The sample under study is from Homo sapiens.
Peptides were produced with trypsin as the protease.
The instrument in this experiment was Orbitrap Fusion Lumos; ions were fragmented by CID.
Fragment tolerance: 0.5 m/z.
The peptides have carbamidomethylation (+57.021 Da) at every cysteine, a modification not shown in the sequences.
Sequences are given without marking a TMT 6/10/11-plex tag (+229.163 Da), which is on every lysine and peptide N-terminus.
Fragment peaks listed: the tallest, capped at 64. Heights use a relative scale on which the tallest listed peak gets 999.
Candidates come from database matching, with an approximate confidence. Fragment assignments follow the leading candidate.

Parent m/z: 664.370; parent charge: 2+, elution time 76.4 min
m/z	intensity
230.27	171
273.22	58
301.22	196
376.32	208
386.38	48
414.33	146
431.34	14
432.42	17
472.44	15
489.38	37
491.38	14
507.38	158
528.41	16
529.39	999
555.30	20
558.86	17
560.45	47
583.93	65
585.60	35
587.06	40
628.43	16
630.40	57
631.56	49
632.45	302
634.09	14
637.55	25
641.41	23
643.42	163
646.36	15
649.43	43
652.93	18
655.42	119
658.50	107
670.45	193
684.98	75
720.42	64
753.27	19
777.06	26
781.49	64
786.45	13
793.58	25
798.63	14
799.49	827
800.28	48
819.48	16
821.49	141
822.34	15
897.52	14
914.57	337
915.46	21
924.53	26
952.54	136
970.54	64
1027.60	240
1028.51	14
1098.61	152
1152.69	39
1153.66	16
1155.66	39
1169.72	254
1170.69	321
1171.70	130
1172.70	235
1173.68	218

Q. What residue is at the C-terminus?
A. Lysine, K.

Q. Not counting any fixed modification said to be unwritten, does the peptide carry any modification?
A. Modifications to report: none.

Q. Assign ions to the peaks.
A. 376.32 (y1), 507.38 (y2), 670.45 (y3), 799.49 (y4), 914.57 (y5), 1027.60 (y6), 301.22 (b1), 414.33 (b2), 529.39 (b3), 658.50 (b4), 821.49 (b5), 952.54 (b6), 489.38 (y2-H2O), 781.49 (y4-H2O), 641.41 (b4-NH3), 273.22 (a1), 386.38 (a2), 630.40 (a4), 793.58 (a5), 924.53 (a6), 655.42 (p-H2O 2+), 822.34 (b5 13C), 915.46 (y5 13C), 1028.51 (y6 13C)

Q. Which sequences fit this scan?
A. AIDEYMK
Est. probability: 0.99
Close rivals: nothing close

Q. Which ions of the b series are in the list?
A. b1, b2, b3, b4, b5 and b6.